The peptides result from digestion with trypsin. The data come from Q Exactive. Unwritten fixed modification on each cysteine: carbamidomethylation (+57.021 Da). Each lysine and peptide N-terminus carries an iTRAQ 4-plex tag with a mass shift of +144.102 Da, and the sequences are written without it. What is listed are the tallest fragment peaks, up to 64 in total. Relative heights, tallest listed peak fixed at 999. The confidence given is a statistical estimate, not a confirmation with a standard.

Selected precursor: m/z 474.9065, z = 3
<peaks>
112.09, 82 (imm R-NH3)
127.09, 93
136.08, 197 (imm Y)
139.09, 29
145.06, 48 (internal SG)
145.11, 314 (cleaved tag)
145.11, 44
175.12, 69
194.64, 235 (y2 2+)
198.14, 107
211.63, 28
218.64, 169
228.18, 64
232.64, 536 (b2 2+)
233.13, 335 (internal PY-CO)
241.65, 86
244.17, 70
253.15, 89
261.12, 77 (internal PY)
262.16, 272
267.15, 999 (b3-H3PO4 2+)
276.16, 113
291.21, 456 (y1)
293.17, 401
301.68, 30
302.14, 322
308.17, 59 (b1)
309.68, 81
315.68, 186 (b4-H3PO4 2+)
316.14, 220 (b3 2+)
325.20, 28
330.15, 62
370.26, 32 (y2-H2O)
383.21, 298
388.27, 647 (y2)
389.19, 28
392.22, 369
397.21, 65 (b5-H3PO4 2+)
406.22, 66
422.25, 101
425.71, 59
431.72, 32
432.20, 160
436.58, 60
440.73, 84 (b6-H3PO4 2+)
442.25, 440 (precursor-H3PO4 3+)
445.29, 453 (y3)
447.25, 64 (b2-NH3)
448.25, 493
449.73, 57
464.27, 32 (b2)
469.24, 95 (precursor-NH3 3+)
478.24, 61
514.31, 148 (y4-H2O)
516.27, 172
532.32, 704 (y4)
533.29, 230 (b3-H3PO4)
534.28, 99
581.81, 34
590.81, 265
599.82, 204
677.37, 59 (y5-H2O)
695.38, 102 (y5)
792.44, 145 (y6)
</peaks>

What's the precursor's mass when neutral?
Applying (m/z − 1.00728) × 3 yields 1421.698 Da.

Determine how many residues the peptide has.
Number of residues: 9.

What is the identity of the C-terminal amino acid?
Lysine (K)

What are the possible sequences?
YRS[Phospho]PYSGPK
Chance of being right: 99%

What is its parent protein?
RNA-binding protein 39 (Rbm39, Q8VH51), residues 95 to 103.

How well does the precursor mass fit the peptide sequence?
The error is +2.0 ppm relative to the theoretical m/z of 474.9055.

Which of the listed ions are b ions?
b1, b2 and b3.